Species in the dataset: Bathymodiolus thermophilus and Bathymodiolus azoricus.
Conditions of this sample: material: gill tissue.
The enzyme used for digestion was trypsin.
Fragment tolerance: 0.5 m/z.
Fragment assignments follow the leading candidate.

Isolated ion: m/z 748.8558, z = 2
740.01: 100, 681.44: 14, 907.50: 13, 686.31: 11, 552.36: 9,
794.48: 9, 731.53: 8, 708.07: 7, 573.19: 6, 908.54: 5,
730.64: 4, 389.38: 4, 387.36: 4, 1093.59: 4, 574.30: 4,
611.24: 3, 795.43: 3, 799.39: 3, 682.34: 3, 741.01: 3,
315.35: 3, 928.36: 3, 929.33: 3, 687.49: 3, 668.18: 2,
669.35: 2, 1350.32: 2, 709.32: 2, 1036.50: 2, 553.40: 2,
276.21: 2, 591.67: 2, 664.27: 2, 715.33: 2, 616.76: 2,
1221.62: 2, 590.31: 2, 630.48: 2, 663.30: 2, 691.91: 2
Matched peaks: 276.21 is b2 | 315.35 is y3-NH3 | 387.36 is b3-NH3 | 389.38 is y4 | 552.36 is y5 | 553.40 is y5 isotope | 573.19 is b5-NH3 | 590.31 is b5 | 611.24 is y11++ | 681.44 is y6 | 682.34 is y6 isotope | 686.31 is b6-NH3 | 687.49 is b6-NH3 isotope | 740.01 is parent-H2O++ | 794.48 is y7 | 795.43 is y7 isotope | 799.39 is b7-NH3 | 907.50 is y8 | 908.54 is y8 isotope | 928.36 is b8-NH3 | 1093.59 is y10
Interpretation: QM[Oxidation]QGELLEYGNAK
Assignment confidence: 0.99
Elemental formula: C63H101N17O23S; Calculated monoisotopic mass: 1495.6977 Da; Precursor error: -0.4 ppm; Share of listed intensity explained: 80%; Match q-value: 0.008; Neutral mass: 1495.697 Da